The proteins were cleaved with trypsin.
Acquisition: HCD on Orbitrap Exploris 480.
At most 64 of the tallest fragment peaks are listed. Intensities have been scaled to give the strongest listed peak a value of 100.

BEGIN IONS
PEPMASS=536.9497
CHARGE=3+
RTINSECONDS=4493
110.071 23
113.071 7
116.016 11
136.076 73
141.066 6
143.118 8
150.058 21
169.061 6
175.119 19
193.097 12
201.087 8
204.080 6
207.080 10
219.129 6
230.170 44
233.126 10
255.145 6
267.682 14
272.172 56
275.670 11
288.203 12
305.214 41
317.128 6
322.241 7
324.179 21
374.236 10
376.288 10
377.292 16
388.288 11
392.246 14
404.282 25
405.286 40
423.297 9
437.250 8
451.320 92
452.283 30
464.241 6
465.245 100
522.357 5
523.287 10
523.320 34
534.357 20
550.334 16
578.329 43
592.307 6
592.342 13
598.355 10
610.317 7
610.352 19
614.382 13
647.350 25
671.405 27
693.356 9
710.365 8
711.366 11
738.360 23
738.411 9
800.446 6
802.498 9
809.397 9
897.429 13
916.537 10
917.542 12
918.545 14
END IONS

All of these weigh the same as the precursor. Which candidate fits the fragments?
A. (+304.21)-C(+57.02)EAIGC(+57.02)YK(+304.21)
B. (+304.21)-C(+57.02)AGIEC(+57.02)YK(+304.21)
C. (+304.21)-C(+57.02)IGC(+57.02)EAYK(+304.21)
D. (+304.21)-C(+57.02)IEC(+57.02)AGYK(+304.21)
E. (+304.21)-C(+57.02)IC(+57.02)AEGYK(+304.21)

E fits best. b and y ions matched: 3 for A, 3 for B, 4 for C, 5 for D and 8 for E.

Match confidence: 99%
Fragment assignments: 465.245 [b1] | 451.320 [y1] | 136.076 [immonium Y] | 578.329 [b2] | 305.214 [cleaved tag] | 671.405 [y3] | 738.360 [b3] | 550.334 [a2] | 614.382 [y2] | 809.397 [b4] | 710.365 [a3] | 437.250 [a1] | 800.446 [y4]